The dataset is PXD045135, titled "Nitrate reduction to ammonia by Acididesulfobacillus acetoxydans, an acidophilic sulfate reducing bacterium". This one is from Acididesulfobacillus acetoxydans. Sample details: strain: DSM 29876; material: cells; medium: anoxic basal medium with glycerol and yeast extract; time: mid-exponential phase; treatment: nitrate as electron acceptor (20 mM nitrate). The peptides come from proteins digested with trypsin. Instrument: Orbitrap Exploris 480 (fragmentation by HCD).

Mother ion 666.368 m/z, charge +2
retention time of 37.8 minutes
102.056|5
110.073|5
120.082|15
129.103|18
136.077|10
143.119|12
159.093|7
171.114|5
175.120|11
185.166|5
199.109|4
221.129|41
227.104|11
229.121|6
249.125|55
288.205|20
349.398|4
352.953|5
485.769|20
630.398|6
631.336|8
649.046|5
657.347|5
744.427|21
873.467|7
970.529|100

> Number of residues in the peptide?
Length: 11 residues.

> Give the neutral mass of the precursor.
1330.721 Da, from (m/z − 1.00728) × 2.

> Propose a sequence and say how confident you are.
TFIPEIVEDLR
Posterior probability: 0.99
Other possibilities: none close

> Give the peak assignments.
{"imm. E": 102.056, "imm. F": 120.082, "y1+": 175.120, "internal PE-CO": 199.109, "a2+": 221.129, "internal PE": 227.104, "internal VE": 229.121, "b2+": 249.125, "y2+": 288.205, "y8++": 485.769, "y5+": 631.336, "y6+": 744.427, "y7+": 873.467, "y8+": 970.529}

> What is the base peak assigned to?
The identity of the m/z 970.529 peak is y8+: the last 8 residues (PEIVEDLR), charge 1+.

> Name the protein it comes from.
Oligoendopeptidase F (DEACI_1068, A0A8S0Y288), residues 122 to 132.